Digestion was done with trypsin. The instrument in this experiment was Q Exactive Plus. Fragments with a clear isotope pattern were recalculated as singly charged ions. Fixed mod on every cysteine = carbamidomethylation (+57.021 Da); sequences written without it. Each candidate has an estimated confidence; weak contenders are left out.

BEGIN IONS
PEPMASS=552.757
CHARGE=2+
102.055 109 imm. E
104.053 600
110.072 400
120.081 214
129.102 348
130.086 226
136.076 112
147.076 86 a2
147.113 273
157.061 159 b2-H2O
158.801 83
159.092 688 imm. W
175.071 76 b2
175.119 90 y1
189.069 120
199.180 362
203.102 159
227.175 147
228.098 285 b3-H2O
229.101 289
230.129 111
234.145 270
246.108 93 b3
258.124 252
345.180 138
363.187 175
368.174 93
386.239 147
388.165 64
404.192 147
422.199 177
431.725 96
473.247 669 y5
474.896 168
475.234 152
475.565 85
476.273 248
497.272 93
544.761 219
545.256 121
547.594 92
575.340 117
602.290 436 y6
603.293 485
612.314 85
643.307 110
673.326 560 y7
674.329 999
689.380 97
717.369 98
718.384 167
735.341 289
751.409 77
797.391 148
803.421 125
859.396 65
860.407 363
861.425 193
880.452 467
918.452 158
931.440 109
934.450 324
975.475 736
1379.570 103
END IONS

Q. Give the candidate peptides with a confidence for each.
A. SSAWAEGGSPR (0.99)

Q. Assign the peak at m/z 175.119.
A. That's y1 at m/z 175.119, in other words the last residue (R), charge 1+.